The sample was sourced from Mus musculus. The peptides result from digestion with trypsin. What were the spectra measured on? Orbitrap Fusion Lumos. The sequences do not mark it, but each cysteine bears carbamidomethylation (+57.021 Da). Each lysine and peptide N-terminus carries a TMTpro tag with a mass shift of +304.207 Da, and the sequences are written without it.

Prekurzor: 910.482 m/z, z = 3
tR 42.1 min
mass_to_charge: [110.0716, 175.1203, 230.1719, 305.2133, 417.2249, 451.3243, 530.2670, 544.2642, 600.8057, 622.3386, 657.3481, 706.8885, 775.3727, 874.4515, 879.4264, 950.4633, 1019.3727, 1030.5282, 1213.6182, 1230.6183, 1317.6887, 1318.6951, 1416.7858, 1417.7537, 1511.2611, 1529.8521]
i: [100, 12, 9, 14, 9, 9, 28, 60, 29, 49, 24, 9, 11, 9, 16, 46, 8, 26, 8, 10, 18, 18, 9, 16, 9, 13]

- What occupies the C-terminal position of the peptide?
  Residue: arginine (R).

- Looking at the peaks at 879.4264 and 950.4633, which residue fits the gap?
  The two peaks differ by 71.0369; this matches alanine (A), residue mass 71.0371.

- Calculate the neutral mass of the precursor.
  By the relation M = (m/z − 1.00728) × 3, M is 2728.424 Da.

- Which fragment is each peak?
  175.12: y(1)
417.22: y(3)
775.37: y(7)
874.45: y(8)
1030.53: y(10)
1317.69: y(13)
1529.85: y(15)
622.34: b(3)
879.43: b(5)
950.46: b(6)
544.26: b(7)++
600.81: b(8)++
657.35: b(9)++
706.89: b(10)++
1213.62: y(12)-NH3
110.07: imm(H)
1318.70: y(13) iso1

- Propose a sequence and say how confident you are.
  STEPCAHLLVSSIGVVGTAEQNR, probability 0.99

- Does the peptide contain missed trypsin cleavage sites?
  None.

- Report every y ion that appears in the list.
  y1, y3, y7, y8, y10, y13 and y15.